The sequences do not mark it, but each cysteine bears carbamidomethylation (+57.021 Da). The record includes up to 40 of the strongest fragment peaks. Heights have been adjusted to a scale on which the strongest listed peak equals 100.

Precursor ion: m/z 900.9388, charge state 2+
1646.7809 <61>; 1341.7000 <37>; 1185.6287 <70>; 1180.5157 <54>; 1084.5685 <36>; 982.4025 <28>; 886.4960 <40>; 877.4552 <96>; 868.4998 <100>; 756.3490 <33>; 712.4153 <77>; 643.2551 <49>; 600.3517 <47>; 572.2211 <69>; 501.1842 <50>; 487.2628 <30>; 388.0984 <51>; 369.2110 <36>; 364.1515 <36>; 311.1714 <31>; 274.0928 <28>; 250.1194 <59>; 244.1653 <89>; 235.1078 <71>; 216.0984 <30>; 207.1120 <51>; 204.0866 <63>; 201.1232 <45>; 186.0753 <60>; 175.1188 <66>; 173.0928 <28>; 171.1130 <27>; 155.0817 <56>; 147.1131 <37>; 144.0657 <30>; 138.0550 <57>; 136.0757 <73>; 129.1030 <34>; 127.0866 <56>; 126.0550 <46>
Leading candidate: AYEYVECPVTGAVAGSK, probability 90%
Mods: only the fixed ones; Molecular formula: C79H121N19O27S; Error: +12.8 ppm; Matched intensity: 23%; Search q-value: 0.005; Protein: Holocytochrome c-type synthase (HCCS, A0ABI7VW96); Species: Felis catus; Precursor neutral mass: 1799.863 Da
Peak annotations:
129.1030  y1-H2O
136.0757  imm. Y
147.1131  y1
207.1120  a2
216.0984  internal AGS
235.1078  b2
364.1515  b3
868.4998  y10-H2O
886.4960  y10

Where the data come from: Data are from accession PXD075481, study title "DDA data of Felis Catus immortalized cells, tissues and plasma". Biological source: Felis catus. Resource study building a PeptideAtlas of the domestic cat proteome from immortalized feline cell lines, several tissues and serum using DDA proteomics. Tissues come from a single healthy cat, acquired as technical replicate runs; the aim is identification coverage, not comparison between groups. Conditions of this sample: material: brain tissue; health: healthy. The digest was prepared with trypsin. Fragmentation was carried out by HCD, with Q Exactive HF as the instrument.